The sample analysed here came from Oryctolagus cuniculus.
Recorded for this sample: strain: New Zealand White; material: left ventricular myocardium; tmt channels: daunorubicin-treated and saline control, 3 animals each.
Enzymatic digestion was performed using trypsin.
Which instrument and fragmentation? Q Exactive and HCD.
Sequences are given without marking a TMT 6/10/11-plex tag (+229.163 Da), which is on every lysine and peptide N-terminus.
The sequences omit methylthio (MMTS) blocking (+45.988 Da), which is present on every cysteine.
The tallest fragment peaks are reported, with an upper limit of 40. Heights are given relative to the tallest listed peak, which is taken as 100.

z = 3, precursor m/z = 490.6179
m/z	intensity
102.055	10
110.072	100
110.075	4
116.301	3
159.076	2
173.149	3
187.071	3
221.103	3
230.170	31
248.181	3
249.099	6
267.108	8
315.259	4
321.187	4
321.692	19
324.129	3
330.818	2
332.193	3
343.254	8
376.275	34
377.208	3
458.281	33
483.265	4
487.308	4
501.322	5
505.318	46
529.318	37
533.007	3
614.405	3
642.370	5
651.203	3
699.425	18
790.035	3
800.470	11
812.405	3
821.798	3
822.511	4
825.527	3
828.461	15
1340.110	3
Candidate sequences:
1) LDAIGEHEK, 0.99
Formula: C59[13C]8H110N14[15N]2O20
Calculated mass: 1468.8291 Da
Precursor error: +1.9 ppm
Cleavages seen: 7 of 8
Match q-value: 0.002
Protein match: Xin actin binding repeat containing 1 (XIRP1, G1U037)
Protein's organism: Oryctolagus cuniculus
Stretches of unproven order: I4-G5
Interpreted peaks:
110.072 H immonium
505.318 y2
529.318 b3
376.275 y1
458.281 b2
230.170 intact tag
321.692 y3++
699.425 b5
828.461 b6
800.470 a6
102.055 E immonium
343.254 b1
267.108 internal EH
249.099 internal EH-H2O
501.322 a3
642.370 y3
315.259 a1
487.308 y2-H2O
483.265 b7++
324.129 internal GEH
187.071 internal DA
377.208 y4-H2O++
159.076 internal DA-CO